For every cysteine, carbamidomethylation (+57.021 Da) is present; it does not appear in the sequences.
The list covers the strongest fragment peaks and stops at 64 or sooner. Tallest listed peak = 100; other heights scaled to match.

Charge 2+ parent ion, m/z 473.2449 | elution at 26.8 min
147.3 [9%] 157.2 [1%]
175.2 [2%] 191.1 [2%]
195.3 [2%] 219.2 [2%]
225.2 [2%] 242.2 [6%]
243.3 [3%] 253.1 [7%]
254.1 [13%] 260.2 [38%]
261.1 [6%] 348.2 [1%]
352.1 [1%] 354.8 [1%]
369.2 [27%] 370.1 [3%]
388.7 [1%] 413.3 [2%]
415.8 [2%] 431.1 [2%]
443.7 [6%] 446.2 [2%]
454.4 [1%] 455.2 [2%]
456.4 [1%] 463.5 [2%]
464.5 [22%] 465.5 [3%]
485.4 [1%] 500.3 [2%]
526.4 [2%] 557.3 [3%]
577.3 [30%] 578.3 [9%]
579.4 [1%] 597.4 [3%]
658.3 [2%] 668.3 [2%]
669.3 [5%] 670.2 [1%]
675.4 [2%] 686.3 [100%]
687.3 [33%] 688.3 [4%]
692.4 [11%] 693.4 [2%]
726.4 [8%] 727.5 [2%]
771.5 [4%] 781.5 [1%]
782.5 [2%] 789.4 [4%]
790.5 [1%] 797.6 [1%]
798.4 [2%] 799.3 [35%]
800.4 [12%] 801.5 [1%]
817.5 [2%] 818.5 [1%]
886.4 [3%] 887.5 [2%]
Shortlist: {"RPDMGEIK": "99%"}
Molecular formula: C39H68N12O13S | Calculated mass: 944.4750 Da | Share of listed intensity explained: 79% | Bonds covered: 7 of 7 | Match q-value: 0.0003 | From protein: M3 family oligoendopeptidase (HNR31_001020, A0A7V9Z563) | Location: 10-17 | Taxon: Thermaerobacillus caldiproteolyticus | Residues the ladder does not order: none
Fragment matches: 147.3 y1, 242.2 y2-H2O, 254.1 b2, 260.2 y2, 369.2 b3, 370.1 b3+i, 464.5 precursor-H2O²⁺, 500.3 b4, 557.3 b5, 577.3 y5, 578.3 y5+i, 658.3 a6, 668.3 b6-H2O, 669.3 b6-NH3, 670.2 b6-NH3+i, 686.3 b6, 687.3 b6+i, 692.4 y6, 693.4 y6+i, 789.4 y7, 790.5 y7+i, 799.3 b7, 800.4 b7+i

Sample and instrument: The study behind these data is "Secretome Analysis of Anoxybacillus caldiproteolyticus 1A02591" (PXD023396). The sample originates from Thermaerobacillus caldiproteolyticus. Digestion protease: trypsin. Instrument used: LTQ Orbitrap Elite. Fragmentation used: CID. Fragments were measured at unit resolution, so match them within 0.5 m/z.